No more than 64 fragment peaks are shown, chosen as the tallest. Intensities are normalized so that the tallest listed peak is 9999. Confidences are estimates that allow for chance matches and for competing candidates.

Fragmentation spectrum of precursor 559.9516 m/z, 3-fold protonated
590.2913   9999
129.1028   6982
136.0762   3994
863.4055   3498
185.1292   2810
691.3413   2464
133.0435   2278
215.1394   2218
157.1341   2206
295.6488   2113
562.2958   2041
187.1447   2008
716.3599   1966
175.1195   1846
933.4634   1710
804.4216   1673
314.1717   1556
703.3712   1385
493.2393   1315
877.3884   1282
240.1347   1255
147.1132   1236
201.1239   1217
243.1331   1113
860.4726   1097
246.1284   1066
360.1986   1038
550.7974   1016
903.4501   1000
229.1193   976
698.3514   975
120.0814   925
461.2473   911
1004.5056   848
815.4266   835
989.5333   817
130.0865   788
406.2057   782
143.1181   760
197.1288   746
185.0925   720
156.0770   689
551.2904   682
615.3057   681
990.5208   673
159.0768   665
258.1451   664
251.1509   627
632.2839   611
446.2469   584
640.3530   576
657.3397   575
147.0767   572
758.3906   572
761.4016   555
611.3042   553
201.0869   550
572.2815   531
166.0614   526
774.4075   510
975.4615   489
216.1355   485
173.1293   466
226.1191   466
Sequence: ASDKVNTVC(+57.02)LPSSGSR (very high)
Elemental formula: C67H116N22O26S; Mass error: +10.6 ppm; Backbone bonds with an ion: 9 of 15; From protein: Peptidase S1 domain-containing protein (NEMVEDRAFT_v1g105779, A7S5Y0); Species: Nematostella vectensis; Residues whose order the peaks leave open: A1-S2, D3-N6, S13-S15
Peak labels: immonium C(cam) 133.0435, b2+ 159.0768, y1+ 175.1195, y6++ 295.6488, y4+ 406.2057, y5+ 493.2393, y6-H2O+ 572.2815, y6+ 590.2913, b6+ 615.3057, b7-H2O+ 698.3514, y7+ 703.3712, b7+ 716.3599, b8+ 815.4266, y8+ 863.4055, b9+ 975.4615

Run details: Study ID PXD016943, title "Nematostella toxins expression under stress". The sample was taken from Nematostella vectensis. Recorded for this sample: material: whole polyps (3 females pooled); strain: North Carolina population; treatment: control (20 °C, normal conditions). The protein sample was treated with trypsin for digestion. Spectra were recorded on Q Exactive using HCD fragmentation.